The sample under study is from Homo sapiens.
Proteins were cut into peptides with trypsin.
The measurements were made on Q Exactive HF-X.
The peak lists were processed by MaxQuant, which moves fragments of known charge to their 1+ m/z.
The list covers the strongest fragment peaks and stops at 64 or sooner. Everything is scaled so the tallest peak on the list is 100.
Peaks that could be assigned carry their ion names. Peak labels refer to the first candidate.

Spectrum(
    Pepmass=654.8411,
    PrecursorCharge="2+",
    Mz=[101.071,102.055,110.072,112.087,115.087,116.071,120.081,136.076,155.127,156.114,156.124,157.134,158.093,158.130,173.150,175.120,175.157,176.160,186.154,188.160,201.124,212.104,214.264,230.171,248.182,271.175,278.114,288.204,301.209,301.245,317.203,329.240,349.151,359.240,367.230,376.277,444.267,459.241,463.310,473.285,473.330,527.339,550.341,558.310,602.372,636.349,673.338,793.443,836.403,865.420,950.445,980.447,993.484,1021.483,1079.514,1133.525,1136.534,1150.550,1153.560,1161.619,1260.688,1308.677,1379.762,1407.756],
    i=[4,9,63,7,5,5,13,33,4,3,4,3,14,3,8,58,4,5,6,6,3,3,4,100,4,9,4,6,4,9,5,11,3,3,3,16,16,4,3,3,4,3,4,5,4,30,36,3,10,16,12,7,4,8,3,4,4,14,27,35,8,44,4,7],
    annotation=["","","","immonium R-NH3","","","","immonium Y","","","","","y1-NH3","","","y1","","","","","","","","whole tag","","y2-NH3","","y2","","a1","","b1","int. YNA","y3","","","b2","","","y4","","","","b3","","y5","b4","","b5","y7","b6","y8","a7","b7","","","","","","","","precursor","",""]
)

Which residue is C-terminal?
That is arginine (R).

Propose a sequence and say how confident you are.
(tmt)-VDNDYNALR (99%)

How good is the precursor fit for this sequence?
The expected m/z is 654.8409, making the error +0.3 ppm.

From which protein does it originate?
Unconventional prefoldin RPB5 interactor 1 (URI1, O94763), residues 54 to 62.

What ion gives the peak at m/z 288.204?
That's y2 at m/z 288.204, in other words the last 2 residues (LR), charge 1+.